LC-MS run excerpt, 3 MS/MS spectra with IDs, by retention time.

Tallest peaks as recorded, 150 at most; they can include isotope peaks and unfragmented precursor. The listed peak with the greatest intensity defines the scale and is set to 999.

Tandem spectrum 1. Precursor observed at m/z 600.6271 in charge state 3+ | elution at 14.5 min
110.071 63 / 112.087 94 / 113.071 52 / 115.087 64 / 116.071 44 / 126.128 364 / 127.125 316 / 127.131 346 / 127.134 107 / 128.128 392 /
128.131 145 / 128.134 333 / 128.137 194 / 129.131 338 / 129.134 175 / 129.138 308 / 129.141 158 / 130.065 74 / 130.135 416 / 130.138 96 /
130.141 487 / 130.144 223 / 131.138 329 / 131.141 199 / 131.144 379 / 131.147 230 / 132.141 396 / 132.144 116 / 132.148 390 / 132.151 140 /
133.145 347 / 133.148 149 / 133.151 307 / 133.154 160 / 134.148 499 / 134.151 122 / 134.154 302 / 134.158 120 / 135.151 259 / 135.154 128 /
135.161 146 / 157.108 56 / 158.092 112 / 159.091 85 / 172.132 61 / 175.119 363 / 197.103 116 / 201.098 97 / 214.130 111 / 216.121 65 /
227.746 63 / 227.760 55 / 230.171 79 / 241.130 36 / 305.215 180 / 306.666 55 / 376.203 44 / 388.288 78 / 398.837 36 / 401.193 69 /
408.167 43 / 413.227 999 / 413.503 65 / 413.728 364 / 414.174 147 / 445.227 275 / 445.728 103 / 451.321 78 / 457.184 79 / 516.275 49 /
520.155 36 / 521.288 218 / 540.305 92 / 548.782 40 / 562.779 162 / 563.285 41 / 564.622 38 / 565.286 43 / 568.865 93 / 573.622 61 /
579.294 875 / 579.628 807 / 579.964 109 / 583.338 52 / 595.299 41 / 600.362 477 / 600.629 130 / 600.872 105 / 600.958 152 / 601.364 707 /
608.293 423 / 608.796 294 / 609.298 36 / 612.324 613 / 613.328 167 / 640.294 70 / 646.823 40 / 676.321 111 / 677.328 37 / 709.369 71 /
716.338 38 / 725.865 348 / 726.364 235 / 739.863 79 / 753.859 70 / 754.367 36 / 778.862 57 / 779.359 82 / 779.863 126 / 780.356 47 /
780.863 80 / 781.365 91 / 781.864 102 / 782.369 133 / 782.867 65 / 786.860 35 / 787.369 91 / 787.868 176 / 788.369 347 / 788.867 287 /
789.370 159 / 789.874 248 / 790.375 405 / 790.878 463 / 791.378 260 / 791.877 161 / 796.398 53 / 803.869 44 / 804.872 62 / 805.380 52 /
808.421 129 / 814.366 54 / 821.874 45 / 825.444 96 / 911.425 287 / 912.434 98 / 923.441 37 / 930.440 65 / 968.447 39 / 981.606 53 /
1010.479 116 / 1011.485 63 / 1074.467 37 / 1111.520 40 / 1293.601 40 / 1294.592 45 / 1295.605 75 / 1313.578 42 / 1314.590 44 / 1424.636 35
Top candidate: [+304.2071]-TDSTSDGRPAWM[+15.9949]R
Probability correct: 0.99
Precursor error: +0.1 ppm
Intensity explained: 66%
Protein's organism: Homo sapiens
Precursor neutral mass: 1798.859 Da
Order taken from the database: T1-D2, S3-T4, P9-A10
Matched peaks: y1 at 175.12, y5 at 676.32, y7²⁺ at 445.23, y11²⁺ at 640.29, b2 at 521.29, b4 at 709.37, b5 at 796.40, b6 at 911.43, b7 at 968.45, b8²⁺ at 562.78, b10²⁺ at 646.82, b11²⁺ at 739.86, y1-H2O at 157.11, y1-NH3 at 158.09, y5-CH4SO at 612.32, y7-CH4SO at 825.44, y7-CH4SO²⁺ at 413.23, y11-CH4SO²⁺ at 608.29, b12-NH3²⁺ at 804.87, precursor-CH4SO³⁺ at 579.29, precursor³⁺ at 600.63, Imm-R-NH3 at 112.09, Imm-W at 159.09, tag ion at 305.22, tag reporter at 126.13, tag reporter at 127.13, tag reporter at 127.13, tag reporter at 127.13, tag reporter at 128.13, tag reporter at 128.13, tag reporter at 128.13, tag reporter at 128.14, tag reporter at 129.13, tag reporter at 129.13, tag reporter at 129.14, tag reporter at 129.14, tag reporter at 130.14, tag reporter at 130.14, tag reporter at 130.14, tag reporter at 130.14, tag reporter at 131.14, tag reporter at 131.14, tag reporter at 131.14, tag reporter at 131.15, tag reporter at 132.14, tag reporter at 132.14, tag reporter at 132.15, tag reporter at 132.15, tag reporter at 133.15, tag reporter at 133.15, tag reporter at 133.15, tag reporter at 133.15, tag reporter at 134.15, tag reporter at 134.15, tag reporter at 134.15, tag reporter at 134.16, tag reporter at 135.15, tag reporter at 135.15, tag reporter at 135.16, y7-CH4SO²⁺ 13C at 413.73, y7²⁺ 13C at 445.73, b8²⁺ 13C at 563.29, precursor-CH4SO³⁺ 13C at 579.63, precursor-CH4SO³⁺ 13C2 at 579.96, precursor³⁺ 13C at 600.96, y11-CH4SO²⁺ 13C at 608.80, y11-CH4SO²⁺ 13C2 at 609.30, y5-CH4SO 13C at 613.33, y5 13C at 677.33, b12-NH3²⁺ 13C at 805.38, b6 13C at 912.43

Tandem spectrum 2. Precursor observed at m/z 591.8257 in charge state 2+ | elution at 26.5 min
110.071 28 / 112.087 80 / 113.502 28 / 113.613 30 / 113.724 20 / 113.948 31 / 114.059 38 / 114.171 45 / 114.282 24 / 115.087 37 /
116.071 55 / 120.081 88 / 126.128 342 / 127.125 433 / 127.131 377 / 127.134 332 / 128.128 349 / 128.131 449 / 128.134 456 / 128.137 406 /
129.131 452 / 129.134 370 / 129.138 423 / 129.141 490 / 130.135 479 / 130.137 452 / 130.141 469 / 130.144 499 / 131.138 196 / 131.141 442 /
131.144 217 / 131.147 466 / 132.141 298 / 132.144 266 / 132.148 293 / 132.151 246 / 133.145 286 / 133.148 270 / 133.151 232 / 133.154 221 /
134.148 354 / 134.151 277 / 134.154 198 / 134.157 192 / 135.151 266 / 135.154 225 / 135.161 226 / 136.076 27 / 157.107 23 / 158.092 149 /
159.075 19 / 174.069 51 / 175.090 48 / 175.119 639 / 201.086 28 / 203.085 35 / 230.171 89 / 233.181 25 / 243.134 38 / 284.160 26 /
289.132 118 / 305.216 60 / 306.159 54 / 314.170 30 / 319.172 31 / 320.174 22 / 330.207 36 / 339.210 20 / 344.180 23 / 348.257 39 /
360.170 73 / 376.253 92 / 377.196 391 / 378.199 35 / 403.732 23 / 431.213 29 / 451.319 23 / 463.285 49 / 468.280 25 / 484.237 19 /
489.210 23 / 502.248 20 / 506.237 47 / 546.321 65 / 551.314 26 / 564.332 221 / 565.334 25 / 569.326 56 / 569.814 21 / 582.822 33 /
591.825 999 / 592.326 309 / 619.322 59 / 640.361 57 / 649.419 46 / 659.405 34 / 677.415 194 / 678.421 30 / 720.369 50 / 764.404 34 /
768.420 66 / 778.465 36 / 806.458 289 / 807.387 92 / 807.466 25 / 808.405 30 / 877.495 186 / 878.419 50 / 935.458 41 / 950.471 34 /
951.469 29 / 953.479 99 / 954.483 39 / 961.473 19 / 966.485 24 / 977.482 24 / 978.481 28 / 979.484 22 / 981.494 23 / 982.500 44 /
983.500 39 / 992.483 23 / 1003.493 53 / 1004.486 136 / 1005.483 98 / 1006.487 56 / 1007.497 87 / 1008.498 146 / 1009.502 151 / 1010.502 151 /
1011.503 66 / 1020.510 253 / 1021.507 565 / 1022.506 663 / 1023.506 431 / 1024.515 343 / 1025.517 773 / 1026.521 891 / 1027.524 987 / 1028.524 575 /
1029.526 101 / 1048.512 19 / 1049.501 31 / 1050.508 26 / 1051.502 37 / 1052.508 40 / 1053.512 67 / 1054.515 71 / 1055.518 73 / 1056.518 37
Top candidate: [+304.2071]-ASTLEAMR
Probability correct: 0.99
Precursor error: -2.6 ppm
Intensity explained: 65%
Protein's organism: Homo sapiens
Precursor neutral mass: 1181.637 Da
Order taken from the database: none
Matched peaks: y1 at 175.12, y2 at 306.16, y3 at 377.20, y4 at 506.24, y5 at 619.32, y6 at 720.37, b1 at 376.25, b2 at 463.29, b3 at 564.33, b4 at 677.42, b5 at 806.46, b6 at 877.50, y1-H2O at 157.11, y1-NH3 at 158.09, y2-NH3 at 289.13, y3-NH3 at 360.17, y4-NH3 at 489.21, b3-H2O at 546.32, b4-H2O at 659.41, a1 at 348.26, a4 at 649.42, a5 at 778.47, precursor-H2O²⁺ at 582.82, precursor²⁺ at 591.83, int LEA at 314.17, int TLE at 344.18, int STLE at 431.21, Imm-R-NH3 at 112.09, tag ion at 305.22, tag reporter at 126.13, tag reporter at 127.13, tag reporter at 127.13, tag reporter at 127.13, tag reporter at 128.13, tag reporter at 128.13, tag reporter at 128.13, tag reporter at 128.14, tag reporter at 129.13, tag reporter at 129.13, tag reporter at 129.14, tag reporter at 129.14, tag reporter at 130.14, tag reporter at 130.14, tag reporter at 130.14, tag reporter at 130.14, tag reporter at 131.14, tag reporter at 131.14, tag reporter at 131.14, tag reporter at 131.15, tag reporter at 132.14, tag reporter at 132.14, tag reporter at 132.15, tag reporter at 132.15, tag reporter at 133.15, tag reporter at 133.15, tag reporter at 133.15, tag reporter at 133.15, tag reporter at 134.15, tag reporter at 134.15, tag reporter at 134.15, tag reporter at 134.16, tag reporter at 135.15, tag reporter at 135.15, tag reporter at 135.16, y3 13C at 378.20, b3 13C at 565.33, precursor²⁺ 13C at 592.33, b4 13C at 678.42, b5 13C at 807.47

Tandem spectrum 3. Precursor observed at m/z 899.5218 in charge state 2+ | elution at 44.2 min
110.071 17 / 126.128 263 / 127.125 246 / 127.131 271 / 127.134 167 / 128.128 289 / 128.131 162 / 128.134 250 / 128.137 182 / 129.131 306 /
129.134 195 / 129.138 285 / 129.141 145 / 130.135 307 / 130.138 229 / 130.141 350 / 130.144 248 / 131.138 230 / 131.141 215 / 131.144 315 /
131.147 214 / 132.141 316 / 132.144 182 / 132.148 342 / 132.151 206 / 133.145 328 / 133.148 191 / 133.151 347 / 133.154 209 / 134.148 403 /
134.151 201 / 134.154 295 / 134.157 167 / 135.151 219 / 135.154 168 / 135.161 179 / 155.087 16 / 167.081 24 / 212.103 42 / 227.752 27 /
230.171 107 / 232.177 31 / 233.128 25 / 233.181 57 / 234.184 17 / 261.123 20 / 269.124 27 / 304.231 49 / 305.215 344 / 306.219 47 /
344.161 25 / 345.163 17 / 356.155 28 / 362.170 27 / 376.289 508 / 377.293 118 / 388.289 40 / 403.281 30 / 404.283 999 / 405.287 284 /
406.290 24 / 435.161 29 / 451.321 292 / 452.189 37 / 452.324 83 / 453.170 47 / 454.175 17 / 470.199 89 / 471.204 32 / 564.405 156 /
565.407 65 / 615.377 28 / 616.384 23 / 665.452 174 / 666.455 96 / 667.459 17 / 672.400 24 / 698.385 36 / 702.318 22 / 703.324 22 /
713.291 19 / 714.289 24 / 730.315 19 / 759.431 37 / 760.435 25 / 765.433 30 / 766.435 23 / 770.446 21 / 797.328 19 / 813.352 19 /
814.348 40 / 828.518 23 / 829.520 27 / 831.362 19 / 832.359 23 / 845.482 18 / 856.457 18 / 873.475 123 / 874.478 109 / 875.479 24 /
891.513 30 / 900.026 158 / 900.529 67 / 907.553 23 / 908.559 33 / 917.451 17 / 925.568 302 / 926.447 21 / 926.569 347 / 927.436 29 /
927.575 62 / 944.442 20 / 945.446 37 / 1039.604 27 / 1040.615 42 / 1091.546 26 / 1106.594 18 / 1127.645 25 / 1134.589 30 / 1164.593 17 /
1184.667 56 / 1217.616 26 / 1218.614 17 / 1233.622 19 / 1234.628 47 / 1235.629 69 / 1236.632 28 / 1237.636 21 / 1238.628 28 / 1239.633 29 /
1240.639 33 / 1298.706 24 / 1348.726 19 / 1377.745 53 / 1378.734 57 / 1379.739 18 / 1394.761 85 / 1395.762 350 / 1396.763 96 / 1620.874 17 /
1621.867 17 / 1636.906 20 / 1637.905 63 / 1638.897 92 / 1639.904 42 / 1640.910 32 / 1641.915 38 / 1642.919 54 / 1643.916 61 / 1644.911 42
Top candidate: [+304.2071]-VPNGSNPYTLK[+304.2071]
Probability correct: 0.99
Precursor error: +0.5 ppm
Intensity explained: 83%
Protein's organism: Homo sapiens
Precursor neutral mass: 1797.029 Da
Order taken from the database: P2-N3
Matched peaks: y1 at 451.32, y2 at 564.41, y3 at 665.45, y4 at 828.52, y5 at 925.57, y6 at 1039.60, y10 at 1394.76, b1 at 404.28, b3 at 615.38, b4 at 672.40, b5 at 759.43, b6 at 873.48, b9 at 1234.63, y5-H2O at 907.55, y10-NH3 at 1377.75, b9-NH3 at 1217.62, a1 at 376.29, a6 at 845.48, int PN at 212.10, int PY-CO at 233.13, int PY at 261.12, int PNG at 269.12, int PYT-H2O at 344.16, int PNGS at 356.16, int PYT at 362.17, int PNGSN at 470.20, tag ion at 305.22, tag reporter at 126.13, tag reporter at 127.13, tag reporter at 127.13, tag reporter at 127.13, tag reporter at 128.13, tag reporter at 128.13, tag reporter at 128.13, tag reporter at 128.14, tag reporter at 129.13, tag reporter at 129.13, tag reporter at 129.14, tag reporter at 129.14, tag reporter at 130.14, tag reporter at 130.14, tag reporter at 130.14, tag reporter at 130.14, tag reporter at 131.14, tag reporter at 131.14, tag reporter at 131.14, tag reporter at 131.15, tag reporter at 132.14, tag reporter at 132.14, tag reporter at 132.15, tag reporter at 132.15, tag reporter at 133.15, tag reporter at 133.15, tag reporter at 133.15, tag reporter at 133.15, tag reporter at 134.15, tag reporter at 134.15, tag reporter at 134.15, tag reporter at 134.16, tag reporter at 135.15, tag reporter at 135.15, tag reporter at 135.16, tag ion 13C at 306.22, a1 13C at 377.29, b1 13C at 405.29, b1 13C2 at 406.29, y1 13C at 452.32, int PNGSN 13C at 471.20, y2 13C at 565.41, b3 13C at 616.38, y3 13C at 666.46, y3 13C2 at 667.46, b5 13C at 760.44, b6 13C at 874.48, b6 13C2 at 875.48, y5 13C at 926.57, y5 13C2 at 927.58, b9-NH3 13C at 1218.61, b9 13C at 1235.63, b9 13C2 at 1236.63, b9 13C3 at 1237.64

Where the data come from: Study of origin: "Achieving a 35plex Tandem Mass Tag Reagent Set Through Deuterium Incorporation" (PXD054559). The specimen is from Homo sapiens. Recorded for this sample: material: cells. Digested with trypsin. The fragmentation method was HCD.